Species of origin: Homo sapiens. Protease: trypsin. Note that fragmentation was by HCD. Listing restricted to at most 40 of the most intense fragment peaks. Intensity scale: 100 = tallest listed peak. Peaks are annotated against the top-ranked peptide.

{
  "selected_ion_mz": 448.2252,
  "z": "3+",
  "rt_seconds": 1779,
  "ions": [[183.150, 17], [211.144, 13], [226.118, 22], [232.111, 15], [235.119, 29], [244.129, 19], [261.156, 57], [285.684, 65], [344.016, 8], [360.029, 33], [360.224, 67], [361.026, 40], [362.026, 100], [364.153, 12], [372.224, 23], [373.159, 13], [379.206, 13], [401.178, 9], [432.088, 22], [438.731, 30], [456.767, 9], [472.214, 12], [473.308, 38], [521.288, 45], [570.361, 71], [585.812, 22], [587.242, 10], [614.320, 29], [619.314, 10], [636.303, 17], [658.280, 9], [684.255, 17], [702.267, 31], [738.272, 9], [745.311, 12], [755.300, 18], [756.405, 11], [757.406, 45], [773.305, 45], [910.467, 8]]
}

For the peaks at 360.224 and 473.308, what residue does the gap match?
Gap: 113.084 | Match: leucine or isoleucine (L/I) | Residue mass: 113.084

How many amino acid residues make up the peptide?
Its length is 12 residues.

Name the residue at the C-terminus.
K (lysine).

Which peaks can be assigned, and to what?
internal PI-CO	183.150
internal PI	211.144
y2-NH3+	244.129
y2+	261.156
y5++	285.684
y3+	360.224
internal ERD	401.178
y8++	456.767
internal GQ[Deamidated]ER	472.214
y4+	473.308
y9++	521.288
y5+	570.361
y10++	585.812
b5+	587.242
y11++	614.320
b6-H2O+	684.255
b6+	702.267
a7+	745.311
b7-H2O+	755.300
b7+	773.305

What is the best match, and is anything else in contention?
* DGQ[Deamidated]ERDAPIVNK [99%]

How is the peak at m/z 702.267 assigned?
The ion at m/z 702.267 is b6+, corresponding to the first 6 residues (DGQERD), charge 1+.

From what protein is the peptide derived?
Fibronectin (FN1, P02751), residues 1158 to 1169.